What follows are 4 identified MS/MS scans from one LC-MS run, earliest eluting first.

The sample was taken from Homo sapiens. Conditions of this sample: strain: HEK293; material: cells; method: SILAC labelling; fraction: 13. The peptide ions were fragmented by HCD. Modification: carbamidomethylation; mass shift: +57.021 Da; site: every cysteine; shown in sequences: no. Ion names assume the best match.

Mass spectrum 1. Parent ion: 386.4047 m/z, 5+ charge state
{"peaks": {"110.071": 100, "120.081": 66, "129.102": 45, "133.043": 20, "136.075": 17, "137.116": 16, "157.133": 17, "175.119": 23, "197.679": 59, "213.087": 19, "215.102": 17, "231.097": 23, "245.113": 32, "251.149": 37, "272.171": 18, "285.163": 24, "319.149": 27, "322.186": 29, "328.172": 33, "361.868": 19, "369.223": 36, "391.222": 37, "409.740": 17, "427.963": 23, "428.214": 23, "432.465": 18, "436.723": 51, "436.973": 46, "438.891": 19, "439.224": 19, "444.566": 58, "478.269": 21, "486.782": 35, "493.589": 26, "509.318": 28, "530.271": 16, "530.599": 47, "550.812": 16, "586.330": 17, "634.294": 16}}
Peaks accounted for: 175.119: y1 +R; 272.171: y2 +P; 486.782: y8^2+; 550.812: y9^2+ +Q; 586.330: y10^2+ +A; 391.222: y10^3+; 444.566: y11^3+ +C; 493.589: y12^3+ +F; 322.186: b3 +ALH; 409.740: y7-NH3^2+; 478.269: y8-NH3^2+; 157.133: a2; 110.071: imm. H; 120.081: imm. F; 133.043: imm. C(cam)
Possible peptides: {"ALHQFCAQHGRPPRPR": 0.98}

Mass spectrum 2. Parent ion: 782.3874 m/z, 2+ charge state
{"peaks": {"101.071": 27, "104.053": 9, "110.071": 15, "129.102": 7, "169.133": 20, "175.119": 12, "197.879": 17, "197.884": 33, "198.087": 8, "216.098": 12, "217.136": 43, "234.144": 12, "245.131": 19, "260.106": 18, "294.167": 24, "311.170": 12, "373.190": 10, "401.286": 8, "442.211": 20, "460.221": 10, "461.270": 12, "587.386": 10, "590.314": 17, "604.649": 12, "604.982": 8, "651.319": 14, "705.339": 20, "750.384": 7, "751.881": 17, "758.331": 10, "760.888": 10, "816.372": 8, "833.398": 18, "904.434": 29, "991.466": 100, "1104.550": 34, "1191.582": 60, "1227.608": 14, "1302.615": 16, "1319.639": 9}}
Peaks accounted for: 234.144: y2 +SK; 461.270: y4 +NL; 590.314: y5 +E; 705.339: y6 +D; 833.398: y7 +Q; 904.434: y8 +A; 991.466: y9 +S; 1104.550: y10 +I; 1191.582: y11 +S; 1319.639: y12 +Q; 245.131: b2 +IM; 373.190: b3 +Q; 460.221: b4 +S; 129.102: y1-H2O; 816.372: y7-NH3; 1302.615: y12-NH3; 651.319: y12-H2O^2+; 442.211: b4-H2O; 217.136: a2; 198.087: QS-H2O internal; 216.098: QS internal; 260.106: MQ internal; 101.071: imm. Q; 104.053: imm. M
Possible peptides: {"IMQSISAQDENLSK": 0.99}

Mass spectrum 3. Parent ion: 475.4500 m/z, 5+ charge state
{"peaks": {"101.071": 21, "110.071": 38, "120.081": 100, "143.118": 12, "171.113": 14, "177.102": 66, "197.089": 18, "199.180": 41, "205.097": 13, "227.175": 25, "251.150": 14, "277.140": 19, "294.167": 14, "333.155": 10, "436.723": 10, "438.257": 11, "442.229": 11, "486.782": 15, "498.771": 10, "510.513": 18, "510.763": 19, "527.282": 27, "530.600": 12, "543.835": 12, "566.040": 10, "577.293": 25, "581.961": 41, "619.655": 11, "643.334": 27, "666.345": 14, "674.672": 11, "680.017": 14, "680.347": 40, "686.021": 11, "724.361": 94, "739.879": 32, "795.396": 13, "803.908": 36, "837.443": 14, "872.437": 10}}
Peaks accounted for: 486.782: y8^2+; 666.345: y11^2+ +CAQ; 739.879: y12^2+ +F; 803.908: y13^2+ +Q; 872.437: y14^2+ +H; 581.961: y14^3+; 619.655: y15^3+ +L; 643.334: y16^3+ +A; 686.021: y17^3+ +Q; 171.113: b2 +IG; 795.396: y13-NH3^2+; 143.118: a2; 333.155: GFQ internal; 101.071: imm. Q; 110.071: imm. H; 120.081: imm. F
Possible peptides: {"IGFQALHQFCAQHGRPPRPR": 0.90}

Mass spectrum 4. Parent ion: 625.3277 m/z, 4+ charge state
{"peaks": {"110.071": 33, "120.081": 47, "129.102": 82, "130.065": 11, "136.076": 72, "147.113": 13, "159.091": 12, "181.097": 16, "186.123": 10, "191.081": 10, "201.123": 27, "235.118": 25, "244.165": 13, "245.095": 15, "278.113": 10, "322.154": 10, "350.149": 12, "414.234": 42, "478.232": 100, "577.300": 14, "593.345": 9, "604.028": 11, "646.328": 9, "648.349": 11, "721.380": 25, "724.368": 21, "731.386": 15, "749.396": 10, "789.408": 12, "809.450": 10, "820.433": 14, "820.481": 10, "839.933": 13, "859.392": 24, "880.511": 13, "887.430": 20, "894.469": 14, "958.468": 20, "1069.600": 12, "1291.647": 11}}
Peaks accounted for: 147.113: y1 +K; 478.232: y4 +PM[Oxidation]S; 577.300: y5 +V; 724.368: y6 +F; 887.430: y7 +Y; 958.468: y8 +A; 1291.647: y11 +PHV; 646.328: y11^2+; 789.408: y14^2+ +TGK; 839.933: y15^2+ +T; 648.349: b5; 749.396: b6 +T; 820.433: b7 +A; 721.380: b13^2+; 129.102: y1-H2O; 414.234: y4-CH4SO; 894.469: y8-CH4SO; 731.386: b6-H2O; 186.123: GK internal; 235.118: PH internal; 245.095: PM[Oxidation] internal; 322.154: YW-CO internal; 350.149: YW internal; 110.071: imm. H; 120.081: imm. F; 136.076: imm. Y; 159.091: imm. W
Possible peptides: {"KIYWGTATTGKPHVAYFVPM[Oxidation]SK": 0.99}